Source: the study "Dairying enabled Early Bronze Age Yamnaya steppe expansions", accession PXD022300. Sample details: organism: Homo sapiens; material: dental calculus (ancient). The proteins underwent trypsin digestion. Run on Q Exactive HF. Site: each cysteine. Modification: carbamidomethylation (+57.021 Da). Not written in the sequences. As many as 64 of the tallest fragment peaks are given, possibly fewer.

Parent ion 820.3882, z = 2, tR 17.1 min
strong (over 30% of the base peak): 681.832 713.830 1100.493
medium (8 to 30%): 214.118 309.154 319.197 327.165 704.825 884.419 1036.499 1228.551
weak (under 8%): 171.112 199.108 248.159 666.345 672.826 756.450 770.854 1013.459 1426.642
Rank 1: VNPTQSEAM[+15.9949]TM[+15.9949]VATK - 99%
Formula: C66H114N18O26S2
Monoisotopic mass: 1638.7593 Da
Explained intensity: 97%
Backbone bonds with an ion: 9 of 14
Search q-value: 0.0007
Precursor neutral mass: 1638.762 Da
Annotated peaks: internal VA = 171.112, internal PT = 199.108, b2 = 214.118, y2 = 248.159, internal PTQ-H2O = 309.154, y3 = 319.197, internal PTQ = 327.165, y6 = 666.345, y13-CH4SO++ = 681.832, y13-H2O++ = 704.825, y13++ = 713.830, y14++ = 770.854, y8 = 884.419, y9 = 1013.459, y10-CH4SO = 1036.499, y10 = 1100.493, y11 = 1228.551, y13 = 1426.642